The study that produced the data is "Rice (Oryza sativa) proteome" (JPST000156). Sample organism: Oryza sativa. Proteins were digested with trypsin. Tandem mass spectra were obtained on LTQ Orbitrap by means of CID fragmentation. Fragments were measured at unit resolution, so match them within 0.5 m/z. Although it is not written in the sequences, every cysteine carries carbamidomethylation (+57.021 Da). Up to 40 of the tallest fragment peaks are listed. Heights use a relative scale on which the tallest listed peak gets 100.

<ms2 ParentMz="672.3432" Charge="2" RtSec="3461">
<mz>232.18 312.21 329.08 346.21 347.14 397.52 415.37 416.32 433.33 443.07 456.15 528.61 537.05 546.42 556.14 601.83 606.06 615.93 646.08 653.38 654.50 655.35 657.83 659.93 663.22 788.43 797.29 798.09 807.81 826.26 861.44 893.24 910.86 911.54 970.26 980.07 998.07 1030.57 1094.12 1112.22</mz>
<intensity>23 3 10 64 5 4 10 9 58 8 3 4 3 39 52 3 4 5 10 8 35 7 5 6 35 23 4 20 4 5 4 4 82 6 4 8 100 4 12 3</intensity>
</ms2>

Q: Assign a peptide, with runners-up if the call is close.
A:
  (+42.01)-AAEEILELSNGR (99%)

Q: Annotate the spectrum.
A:
232.18,y2
329.08,y3-NH3
346.21,y3
415.37,a4 or y4-H2O
433.33,y4
443.07,b4
546.42,y5
556.14,b5
615.93,y11^2+
663.22,parent-H2O^2+
788.43,y7
911.54,b8
1030.57,y9

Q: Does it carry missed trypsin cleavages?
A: Missed sites: 0.

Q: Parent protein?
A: Aldose 1-epimerase (LOC_Os10g06720, Q33AZ5), residues 31 to 42; the same sequence is also encoded elsewhere (other genes: 1).

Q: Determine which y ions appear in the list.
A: y2, y3, y4, y5, y7, y9 and y11.